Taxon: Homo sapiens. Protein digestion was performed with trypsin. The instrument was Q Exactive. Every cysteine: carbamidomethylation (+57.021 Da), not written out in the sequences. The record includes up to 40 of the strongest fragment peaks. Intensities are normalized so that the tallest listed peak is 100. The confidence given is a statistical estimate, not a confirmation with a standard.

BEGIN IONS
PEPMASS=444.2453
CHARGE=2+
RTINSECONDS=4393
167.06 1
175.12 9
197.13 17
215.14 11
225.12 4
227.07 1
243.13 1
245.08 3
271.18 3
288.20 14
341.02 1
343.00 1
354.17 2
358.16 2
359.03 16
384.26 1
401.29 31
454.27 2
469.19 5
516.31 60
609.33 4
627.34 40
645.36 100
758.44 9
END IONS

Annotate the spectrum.
175.12 = y1 +R; 288.20 = y2 +L; 401.29 = y3 +L; 516.31 = y4 +D; 645.36 = y5 +E; 758.44 = y6 +L; 243.13 = b2 +EL; 271.18 = y2-NH3; 384.26 = y3-NH3; 627.34 = y5-H2O; 225.12 = b2-H2O; 354.17 = b3-H2O; 469.19 = b4-H2O; 215.14 = a2; 227.07 = internal ED-H2O; 245.08 = internal ED; 358.16 = internal LED

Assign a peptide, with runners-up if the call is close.
ELEDLLR
Confidence: secure, 98%